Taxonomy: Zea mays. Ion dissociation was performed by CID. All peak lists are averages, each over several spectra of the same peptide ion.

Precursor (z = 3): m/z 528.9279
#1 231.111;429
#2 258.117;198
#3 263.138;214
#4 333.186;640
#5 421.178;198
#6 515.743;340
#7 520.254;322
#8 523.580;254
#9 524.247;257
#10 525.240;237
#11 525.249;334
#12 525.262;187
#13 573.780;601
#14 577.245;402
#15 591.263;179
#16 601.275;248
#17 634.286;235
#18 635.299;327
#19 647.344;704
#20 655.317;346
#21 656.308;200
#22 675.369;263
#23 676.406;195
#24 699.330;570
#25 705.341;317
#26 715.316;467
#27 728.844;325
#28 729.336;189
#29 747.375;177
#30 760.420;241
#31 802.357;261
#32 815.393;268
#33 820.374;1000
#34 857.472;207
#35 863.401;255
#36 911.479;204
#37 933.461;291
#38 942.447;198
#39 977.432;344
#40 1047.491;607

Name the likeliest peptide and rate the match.
QFYVNIDKEDWK (prob. 0.99)

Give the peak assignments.
820.374 [y6]; 333.186 [y2]; 1047.491 [y8]; 573.780 [y9^2+]; 577.245 [y4]; 655.317 [y10^2+]; 515.743 [y8-NH3^2+]; 728.844 [y11^2+]; 520.254 [b4-H2O]; 705.341 [y5]; 933.461 [y7]; 802.357 [y6-H2O]; 524.247 [y8^2+]; 634.286 [b5-H2O]; 263.138 [internal YV]; 421.178 [b3-H2O]; 258.117 [b2-H2O]; 729.336 [y11^2+ M+1]; 747.375 [b6-H2O]

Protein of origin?
Eukaryotic initiation factor 4A (Q41741), residues 252 to 263.

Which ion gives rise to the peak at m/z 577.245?
The ion y4 gives the peak at m/z 577.245; it corresponds to the last 4 residues (EDWK), charge 1+.